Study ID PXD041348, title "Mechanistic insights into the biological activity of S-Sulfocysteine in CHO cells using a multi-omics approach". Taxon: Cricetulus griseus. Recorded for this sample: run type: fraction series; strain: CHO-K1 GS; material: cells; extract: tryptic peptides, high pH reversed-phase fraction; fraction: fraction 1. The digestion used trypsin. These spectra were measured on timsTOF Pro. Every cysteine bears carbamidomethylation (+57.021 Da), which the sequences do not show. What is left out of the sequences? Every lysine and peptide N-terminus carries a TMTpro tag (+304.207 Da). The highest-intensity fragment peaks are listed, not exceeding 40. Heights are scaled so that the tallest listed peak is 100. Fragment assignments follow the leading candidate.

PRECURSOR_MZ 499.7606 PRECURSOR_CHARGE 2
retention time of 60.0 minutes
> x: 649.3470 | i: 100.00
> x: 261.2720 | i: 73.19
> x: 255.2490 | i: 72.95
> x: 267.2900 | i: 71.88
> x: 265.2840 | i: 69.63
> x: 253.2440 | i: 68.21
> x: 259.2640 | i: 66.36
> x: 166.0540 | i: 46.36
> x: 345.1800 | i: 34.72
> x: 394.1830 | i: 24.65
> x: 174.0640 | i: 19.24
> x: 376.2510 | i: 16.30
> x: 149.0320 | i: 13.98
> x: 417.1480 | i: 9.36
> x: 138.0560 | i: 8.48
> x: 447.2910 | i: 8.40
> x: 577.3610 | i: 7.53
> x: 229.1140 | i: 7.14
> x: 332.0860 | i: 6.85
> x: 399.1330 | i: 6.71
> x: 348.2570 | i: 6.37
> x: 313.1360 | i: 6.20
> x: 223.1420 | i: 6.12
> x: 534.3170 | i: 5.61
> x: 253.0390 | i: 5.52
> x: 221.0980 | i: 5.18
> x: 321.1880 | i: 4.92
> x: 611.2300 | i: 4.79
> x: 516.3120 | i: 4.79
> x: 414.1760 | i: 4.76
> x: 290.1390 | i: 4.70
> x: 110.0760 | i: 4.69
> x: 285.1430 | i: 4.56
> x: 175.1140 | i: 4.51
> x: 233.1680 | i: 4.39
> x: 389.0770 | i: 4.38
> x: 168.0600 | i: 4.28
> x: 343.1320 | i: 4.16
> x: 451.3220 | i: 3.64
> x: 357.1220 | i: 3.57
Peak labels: 166.0540 y1 +M[Oxidation]; 376.2510 b1 +A; 447.2910 b2 +A; 534.3170 b3 +S; 649.3470 b4 +D; 516.3120 b3-H2O; 348.2570 a1
Call: AASDIAM[Oxidation] (probable, 90%) or AASDLAM[Oxidation] (outside chance, 5%)
The sequence fits with Ile and with Leu.
Mods: oxidation on M7; Calculated monoisotopic mass: 997.5075 Da; Precursor error: -0.8 ppm; Matched intensity: 23%; Termini: one end was not made by the enzyme; Residues whose order the peaks leave open: I5-A6